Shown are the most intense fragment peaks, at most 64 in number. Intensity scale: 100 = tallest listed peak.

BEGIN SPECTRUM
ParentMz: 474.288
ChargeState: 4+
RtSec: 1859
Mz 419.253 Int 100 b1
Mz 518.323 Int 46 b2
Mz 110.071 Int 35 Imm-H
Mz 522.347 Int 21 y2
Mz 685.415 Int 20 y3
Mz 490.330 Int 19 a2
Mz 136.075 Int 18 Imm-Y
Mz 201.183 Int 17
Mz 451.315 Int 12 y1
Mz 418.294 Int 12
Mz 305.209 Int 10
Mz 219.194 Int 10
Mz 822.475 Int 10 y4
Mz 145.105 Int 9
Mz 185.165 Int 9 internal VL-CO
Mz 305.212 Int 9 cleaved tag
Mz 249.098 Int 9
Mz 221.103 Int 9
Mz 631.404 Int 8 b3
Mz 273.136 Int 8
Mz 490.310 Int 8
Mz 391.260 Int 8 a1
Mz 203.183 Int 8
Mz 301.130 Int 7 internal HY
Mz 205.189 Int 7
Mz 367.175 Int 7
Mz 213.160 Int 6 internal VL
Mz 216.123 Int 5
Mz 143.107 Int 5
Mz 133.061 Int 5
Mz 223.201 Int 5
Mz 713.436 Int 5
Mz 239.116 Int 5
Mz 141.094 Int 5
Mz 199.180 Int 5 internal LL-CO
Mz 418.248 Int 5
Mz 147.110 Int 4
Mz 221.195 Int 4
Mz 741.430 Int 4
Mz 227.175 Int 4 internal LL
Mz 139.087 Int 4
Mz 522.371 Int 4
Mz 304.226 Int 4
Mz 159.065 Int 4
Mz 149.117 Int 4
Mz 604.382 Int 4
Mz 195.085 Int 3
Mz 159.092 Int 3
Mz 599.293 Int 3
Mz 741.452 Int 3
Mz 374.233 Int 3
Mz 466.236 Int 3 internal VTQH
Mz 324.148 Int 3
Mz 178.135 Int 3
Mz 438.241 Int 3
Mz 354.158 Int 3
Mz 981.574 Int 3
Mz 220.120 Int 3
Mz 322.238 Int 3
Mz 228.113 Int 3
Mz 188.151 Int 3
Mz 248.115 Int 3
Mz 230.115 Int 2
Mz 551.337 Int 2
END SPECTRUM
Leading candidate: (+304.21)-NVLLVTQHYAK(+304.21)
Est. probability: 99%
Runners-up: none
Modified residues: an iTRAQ 8-plex tag on the N-terminus and an iTRAQ 8-plex tag on K11; Elemental formula: C73[13C]14H144N22[15N]2O22; Explained intensity: 59%; Bond coverage: 7 of 10; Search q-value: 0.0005; From protein: Tyrosine-protein kinase (SYK, A0ABI7WW40); Location: 500-510; Species: Felis catus; Residues the ladder does not order: L4-Q7

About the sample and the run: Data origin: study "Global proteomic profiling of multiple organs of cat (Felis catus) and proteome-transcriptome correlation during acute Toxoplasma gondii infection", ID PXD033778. Taxonomy: Felis catus. The sample: time: 7 days post-infection. The sample was digested using trypsin. Recorded on TripleTOF 5600.